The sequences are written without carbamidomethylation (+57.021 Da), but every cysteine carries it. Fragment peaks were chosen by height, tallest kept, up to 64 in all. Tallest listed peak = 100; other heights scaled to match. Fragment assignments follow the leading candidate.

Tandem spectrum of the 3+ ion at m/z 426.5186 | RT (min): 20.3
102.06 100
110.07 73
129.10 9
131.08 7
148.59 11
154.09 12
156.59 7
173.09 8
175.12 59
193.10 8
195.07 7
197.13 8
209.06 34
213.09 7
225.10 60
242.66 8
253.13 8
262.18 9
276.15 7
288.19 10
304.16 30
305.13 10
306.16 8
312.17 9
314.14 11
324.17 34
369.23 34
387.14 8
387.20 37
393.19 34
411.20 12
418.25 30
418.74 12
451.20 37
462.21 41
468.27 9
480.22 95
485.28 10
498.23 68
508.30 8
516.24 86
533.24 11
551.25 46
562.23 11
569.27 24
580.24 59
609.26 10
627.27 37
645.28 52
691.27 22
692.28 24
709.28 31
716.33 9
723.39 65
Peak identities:
  175.12 y1
  304.16 y2
  451.20 y3
  580.24 y4
  709.28 y5
  225.10 b2
  324.17 b3
  411.20 b4
  498.23 b5
  569.27 b6
  387.20 y3-CH4SO
  516.24 y4-CH4SO
  562.23 y4-H2O
  645.28 y5-CH4SO
  691.27 y5-H2O
  306.16 b3-H2O
  393.19 b4-H2O
  480.22 b5-H2O
  551.25 b6-H2O
  102.06 imm E
  110.07 imm H
Sequence: HSVSSAEEM(+15.99)ER
Estimated confidence: 99%
Calculated mass: 1276.5354 Da
Precursor error: -1.1 ppm
Explained intensity: 66%
Bond coverage: 9 of 10
Protein match: F420-dependent glucose-6-phosphate dehydrogenase (fgd, A0A9R0NWI9)
Residues the ladder does not order: H1-S2

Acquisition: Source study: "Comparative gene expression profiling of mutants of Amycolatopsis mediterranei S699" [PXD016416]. This one is from Amycolatopsis mediterranei S699. Enzyme: trypsin. The instrument in this experiment was Q Exactive.